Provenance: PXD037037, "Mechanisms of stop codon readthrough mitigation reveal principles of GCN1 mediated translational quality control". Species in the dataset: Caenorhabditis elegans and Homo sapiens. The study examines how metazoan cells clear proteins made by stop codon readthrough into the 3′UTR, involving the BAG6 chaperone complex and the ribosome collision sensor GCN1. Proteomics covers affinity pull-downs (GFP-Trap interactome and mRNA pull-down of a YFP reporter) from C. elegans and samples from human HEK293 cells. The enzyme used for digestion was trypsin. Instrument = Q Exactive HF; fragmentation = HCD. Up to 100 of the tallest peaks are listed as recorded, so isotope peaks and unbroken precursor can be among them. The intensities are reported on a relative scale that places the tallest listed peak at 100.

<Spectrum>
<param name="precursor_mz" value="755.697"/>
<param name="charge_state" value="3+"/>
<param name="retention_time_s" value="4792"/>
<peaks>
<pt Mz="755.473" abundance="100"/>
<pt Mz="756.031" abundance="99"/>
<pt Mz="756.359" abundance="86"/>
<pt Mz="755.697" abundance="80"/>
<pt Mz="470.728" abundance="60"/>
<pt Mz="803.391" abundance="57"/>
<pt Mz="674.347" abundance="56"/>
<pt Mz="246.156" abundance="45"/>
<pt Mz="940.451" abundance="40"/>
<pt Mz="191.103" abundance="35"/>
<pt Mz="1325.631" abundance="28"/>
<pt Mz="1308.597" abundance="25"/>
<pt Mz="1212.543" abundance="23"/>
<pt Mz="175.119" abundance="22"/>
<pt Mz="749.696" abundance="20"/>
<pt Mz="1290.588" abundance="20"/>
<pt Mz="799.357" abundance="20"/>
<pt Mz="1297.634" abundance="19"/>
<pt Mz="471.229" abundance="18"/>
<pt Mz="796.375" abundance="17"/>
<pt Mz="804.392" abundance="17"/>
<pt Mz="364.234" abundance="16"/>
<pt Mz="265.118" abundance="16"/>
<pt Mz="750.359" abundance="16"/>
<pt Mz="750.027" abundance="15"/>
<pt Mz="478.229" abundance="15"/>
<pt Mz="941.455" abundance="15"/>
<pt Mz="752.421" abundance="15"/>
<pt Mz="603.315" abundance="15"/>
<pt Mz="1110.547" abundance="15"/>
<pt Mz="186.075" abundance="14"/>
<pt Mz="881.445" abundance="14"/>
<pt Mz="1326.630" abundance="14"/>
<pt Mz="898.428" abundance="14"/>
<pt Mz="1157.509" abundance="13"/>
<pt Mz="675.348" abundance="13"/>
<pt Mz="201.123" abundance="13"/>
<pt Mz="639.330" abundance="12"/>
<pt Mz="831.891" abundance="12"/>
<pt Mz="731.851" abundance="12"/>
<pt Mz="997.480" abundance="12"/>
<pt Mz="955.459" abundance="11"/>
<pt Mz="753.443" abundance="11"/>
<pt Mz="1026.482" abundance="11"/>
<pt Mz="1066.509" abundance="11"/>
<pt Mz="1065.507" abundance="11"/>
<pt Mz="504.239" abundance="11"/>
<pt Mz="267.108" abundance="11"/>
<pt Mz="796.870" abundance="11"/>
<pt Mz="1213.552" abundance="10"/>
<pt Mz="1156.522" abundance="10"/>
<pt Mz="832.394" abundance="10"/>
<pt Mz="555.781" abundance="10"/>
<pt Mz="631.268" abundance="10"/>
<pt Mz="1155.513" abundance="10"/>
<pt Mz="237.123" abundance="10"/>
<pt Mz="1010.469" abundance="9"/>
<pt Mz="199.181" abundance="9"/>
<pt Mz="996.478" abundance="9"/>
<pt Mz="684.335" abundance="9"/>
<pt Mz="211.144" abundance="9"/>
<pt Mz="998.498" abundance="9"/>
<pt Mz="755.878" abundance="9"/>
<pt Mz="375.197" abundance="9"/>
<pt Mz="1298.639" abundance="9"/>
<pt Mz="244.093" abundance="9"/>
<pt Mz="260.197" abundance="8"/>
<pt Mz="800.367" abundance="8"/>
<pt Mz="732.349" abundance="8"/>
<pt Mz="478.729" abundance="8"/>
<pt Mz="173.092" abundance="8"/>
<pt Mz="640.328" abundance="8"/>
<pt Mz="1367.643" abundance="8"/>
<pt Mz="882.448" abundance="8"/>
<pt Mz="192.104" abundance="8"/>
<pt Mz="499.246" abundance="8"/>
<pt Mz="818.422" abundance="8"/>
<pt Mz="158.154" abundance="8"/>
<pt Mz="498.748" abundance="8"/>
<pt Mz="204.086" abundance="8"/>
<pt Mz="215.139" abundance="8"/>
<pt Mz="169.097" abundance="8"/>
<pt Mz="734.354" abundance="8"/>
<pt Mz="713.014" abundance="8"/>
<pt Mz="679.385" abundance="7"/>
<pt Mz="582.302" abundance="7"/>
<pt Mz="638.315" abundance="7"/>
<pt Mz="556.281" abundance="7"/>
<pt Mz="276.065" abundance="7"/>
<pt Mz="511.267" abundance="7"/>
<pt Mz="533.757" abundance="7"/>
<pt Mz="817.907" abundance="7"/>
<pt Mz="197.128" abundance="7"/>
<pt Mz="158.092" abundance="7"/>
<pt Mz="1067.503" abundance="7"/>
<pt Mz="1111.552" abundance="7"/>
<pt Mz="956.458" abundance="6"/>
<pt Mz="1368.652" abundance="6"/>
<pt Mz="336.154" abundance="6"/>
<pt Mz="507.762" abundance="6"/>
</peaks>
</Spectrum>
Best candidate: EDRETPAVGAEGLHEAVEEAR (prob. 99%)
PTMs: none
Chemical formula: C93H149N29O37
Monoisotopic mass: 2264.0669 Da
Intensity explained: 67%
Source protein: Trans-Golgi network integral membrane protein 2 (tgn-38, G5EFW0)
Observed mass: 2264.069 Da
Annotation: y(1)-NH3 = 158.092, internal-PA = 169.097, y(1) = 175.119, y(2) = 246.156, internal-HE = 267.108, y(3) = 375.197, y(8)^2 = 470.728, y(8)^2 iso1 = 471.229, b(9)^2 = 478.229, b(9)^2 iso1 = 478.729, y(4) = 504.239, y(10)^2 = 555.781, y(10)^2 iso1 = 556.281, y(5) = 603.315, b(5) = 631.268, y(6) = 674.347, y(6) iso1 = 675.348, y(13)^2 = 684.335, b(14)^2 = 731.851, b(14)^2 iso1 = 732.349, parent-H2O^3 = 749.696, parent-H2O^3 iso1 = 750.027, parent-H2O^3 iso2 = 750.359, parent^3 = 755.697, parent^3 iso1 = 756.031, parent^3 iso2 = 756.359, b(15)^2 = 796.375, b(15)^2 iso1 = 796.870, b(7) = 799.357, b(7) iso1 = 800.367, y(7) = 803.391, y(7) iso1 = 804.392, y(16)^2 = 817.907, b(16)^2 = 831.891, b(16)^2 iso1 = 832.394, b(8) = 898.428, y(8) = 940.451, y(8) iso1 = 941.455, b(9) = 955.459, b(9) iso1 = 956.458, b(19)^2 = 1010.469, b(10) = 1026.482, y(10) = 1110.547, y(10) iso1 = 1111.552, b(11) = 1155.513, b(11) iso1 = 1156.522, b(12) = 1212.543, b(12) iso1 = 1213.552, a(13) = 1297.634, a(13) iso1 = 1298.639, b(13)-NH3 = 1308.597, b(13) = 1325.631, b(13) iso1 = 1326.630, y(13) = 1367.643, y(13) iso1 = 1368.652